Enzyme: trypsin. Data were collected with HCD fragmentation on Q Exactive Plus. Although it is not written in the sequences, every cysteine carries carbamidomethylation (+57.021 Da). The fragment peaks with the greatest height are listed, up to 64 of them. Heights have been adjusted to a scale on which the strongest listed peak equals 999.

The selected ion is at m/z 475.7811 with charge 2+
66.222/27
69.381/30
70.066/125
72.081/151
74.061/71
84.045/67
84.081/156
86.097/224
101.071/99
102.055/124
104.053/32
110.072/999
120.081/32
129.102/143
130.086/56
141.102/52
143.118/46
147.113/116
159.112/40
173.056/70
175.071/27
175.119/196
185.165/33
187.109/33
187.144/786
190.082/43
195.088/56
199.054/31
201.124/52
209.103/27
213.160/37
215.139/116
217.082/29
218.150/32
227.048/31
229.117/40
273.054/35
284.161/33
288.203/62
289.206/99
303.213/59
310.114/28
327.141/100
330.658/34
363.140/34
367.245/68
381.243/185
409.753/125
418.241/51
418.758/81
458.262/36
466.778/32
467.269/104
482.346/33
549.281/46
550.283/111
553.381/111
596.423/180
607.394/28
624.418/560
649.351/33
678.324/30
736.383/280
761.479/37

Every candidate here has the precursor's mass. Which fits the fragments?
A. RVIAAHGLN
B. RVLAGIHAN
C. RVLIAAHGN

C, which is RVLIAAHGN.

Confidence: 98%
Peak assignments: V immonium 72.08; L/I immonium 86.10; H immonium 110.07; y2-NH3 173.06; internal-VL-CO 185.17; y2 190.08; internal-HG 195.09; internal-AH 209.10; internal-VL 213.16; y3-NH3 310.11; y3 327.14; b7 2+ 381.24; b8 2+ 409.75; precursor-H2O 2+ 466.78; precursor-NH3 2+ 467.27; b4 482.35; b5 553.38; a6 596.42; b6-NH3 607.39; b6 624.42; b7 761.48